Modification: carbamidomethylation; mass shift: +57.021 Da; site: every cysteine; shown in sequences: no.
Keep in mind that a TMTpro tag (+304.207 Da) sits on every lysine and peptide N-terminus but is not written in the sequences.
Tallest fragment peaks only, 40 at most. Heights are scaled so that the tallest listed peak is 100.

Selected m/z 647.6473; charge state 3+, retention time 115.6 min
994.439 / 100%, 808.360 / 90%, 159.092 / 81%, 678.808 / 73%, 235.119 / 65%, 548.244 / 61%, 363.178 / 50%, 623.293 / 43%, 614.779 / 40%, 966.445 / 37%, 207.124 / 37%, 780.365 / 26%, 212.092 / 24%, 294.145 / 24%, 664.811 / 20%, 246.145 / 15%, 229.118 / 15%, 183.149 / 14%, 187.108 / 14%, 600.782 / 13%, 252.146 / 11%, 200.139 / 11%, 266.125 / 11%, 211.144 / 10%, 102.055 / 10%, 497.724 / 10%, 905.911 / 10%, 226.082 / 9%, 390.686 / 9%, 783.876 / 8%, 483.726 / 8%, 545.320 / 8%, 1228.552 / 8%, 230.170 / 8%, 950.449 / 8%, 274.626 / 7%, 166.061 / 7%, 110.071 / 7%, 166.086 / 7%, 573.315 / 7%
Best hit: Y(ph)PYWPHQPIENL
Certainty: 99%
PTMs: phosphorylation on Y1 | Chemical formula: C84[13C]7H127N18[15N]2O25P | Calculated mass: 1939.9194 Da | Share of listed intensity explained: 75% | Bonds covered: 7 of 11 | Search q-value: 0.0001 | Residues whose order the peaks leave open: P2-Y3, P5-H6, P8-I9, N11-L12
Annotated peaks:
102.055  immonium E
110.071  immonium H
159.092  immonium W
183.149  int PI-CO
207.124  int PH-CO
211.144  int PI
229.118  y2-NH3
235.119  int PH
246.145  y2
266.125  int HQ
363.178  int PHQ
548.244  b1
573.315  int PHQPI
614.779  b6^2
678.808  b7^2
780.365  a3
783.876  b9^2
808.360  b3
966.445  a4
994.439  b4
1228.552  b6

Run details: organism=Homo sapiens. Sample conditions: material: cultured cancer cells; medium: RPMI-1640 with 10% FBS; extract: phosphotyrosine peptide immunoprecipitation then Fe-NTA enrichment. The enzyme used for digestion was trypsin. Instrument = Orbitrap Exploris 480; fragmentation = HCD.